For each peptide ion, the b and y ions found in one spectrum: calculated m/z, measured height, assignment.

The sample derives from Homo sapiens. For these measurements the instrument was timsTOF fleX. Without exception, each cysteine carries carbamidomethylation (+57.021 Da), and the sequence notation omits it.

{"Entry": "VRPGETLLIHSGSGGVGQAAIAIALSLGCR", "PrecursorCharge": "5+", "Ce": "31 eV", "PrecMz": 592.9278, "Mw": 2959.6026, "x": [776.408,866.509,873.468,889.492,908.987,944.505,979.594,1001.047,1036.566,1116.652], "I": [60,14,75,42,100,48,11,61,44,10], "ion": ["y7","b8","b18²⁺","y8","b19²⁺","b20²⁺","b9","b21²⁺","b22²⁺","b10"]}

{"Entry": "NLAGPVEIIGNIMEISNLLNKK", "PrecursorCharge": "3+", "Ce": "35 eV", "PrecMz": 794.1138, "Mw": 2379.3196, "x": [794.441,915.014,929.578,1013.074,1041.585,1058.620,1077.104,1078.589,1189.661], "I": [78,71,36,69,74,33,69,60,100], "ion": ["b8","y16²⁺","y8","y18²⁺","y19²⁺","y9","y20²⁺","b11","y10"]}

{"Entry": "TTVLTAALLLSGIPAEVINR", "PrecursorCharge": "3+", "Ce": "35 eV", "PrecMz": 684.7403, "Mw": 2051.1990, "x": [798.447,884.545,911.531,968.552,997.629,1055.584,1141.683,1168.668], "I": [43,68,51,100,56,81,91,24], "ion": ["y7","b9","y8","y9","b10","y10","b12","y11"]}

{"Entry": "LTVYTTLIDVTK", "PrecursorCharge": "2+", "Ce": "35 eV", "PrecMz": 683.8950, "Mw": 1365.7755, "x": [789.472,792.450,890.519,1020.561,1053.583,1152.651], "I": [15,12,16,22,100,28], "ion": ["y7","b7","y8","b9","y9","y10"]}

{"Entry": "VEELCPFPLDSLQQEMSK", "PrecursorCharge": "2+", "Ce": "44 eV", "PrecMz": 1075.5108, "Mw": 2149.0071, "x": [728.328,863.429,875.397,950.461,1065.488,1085.534,1178.572], "I": [54,15,29,100,14,35,27], "ion": ["b6","y7","b7","y8","y9","b9","y10"]}

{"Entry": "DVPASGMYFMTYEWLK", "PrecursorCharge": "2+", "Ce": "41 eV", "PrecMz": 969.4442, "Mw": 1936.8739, "x": [658.286,839.430,968.418,970.470,1099.459,1117.539,1200.506,1280.602], "I": [67,47,73,100,48,95,47,92], "ion": ["b7","y6","b9","y7","b10","y8","b11","y9"]}

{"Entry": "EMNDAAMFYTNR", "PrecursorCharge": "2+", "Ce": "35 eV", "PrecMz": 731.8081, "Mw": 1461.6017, "x": [831.382,902.419,910.343,973.456,1073.407,1088.483,1202.526], "I": [15,59,26,43,58,100,81], "ion": ["y6","y7","b8","y8","b9","y9","y10"]}

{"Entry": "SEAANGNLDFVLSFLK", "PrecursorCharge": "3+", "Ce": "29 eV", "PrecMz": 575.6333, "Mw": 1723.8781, "x": [853.518,872.374,968.545,1019.443,1081.629,1118.511], "I": [41,71,100,27,27,24], "ion": ["y7","b9","y8","b10","y9","b11"]}

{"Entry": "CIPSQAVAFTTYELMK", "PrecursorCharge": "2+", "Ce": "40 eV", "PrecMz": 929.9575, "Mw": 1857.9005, "x": [458.207,784.391,885.439,974.476,1032.507,1103.544], "I": [48,69,38,17,34,100], "ion": ["b4","y6","y7","b9","y8","y9"]}

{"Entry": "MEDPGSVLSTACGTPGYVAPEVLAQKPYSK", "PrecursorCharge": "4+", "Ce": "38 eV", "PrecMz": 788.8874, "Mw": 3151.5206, "x": [716.292,873.975,916.408,934.536,953.009,1017.456,1033.025,1068.543,1088.493,1119.067,1162.583], "I": [37,95,49,63,13,16,100,29,16,70,62], "ion": ["b7","y16²⁺","b9","y8","y18²⁺","b10","y19²⁺","y20²⁺","b11","y21²⁺","y22²⁺"]}

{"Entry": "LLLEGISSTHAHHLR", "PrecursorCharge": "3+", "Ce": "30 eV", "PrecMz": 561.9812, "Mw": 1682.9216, "x": [729.384,871.465,958.497,1045.529,1122.615,1215.634], "I": [67,24,76,100,67,75], "ion": ["y13²⁺","y7","y8","y9","b11","y11"]}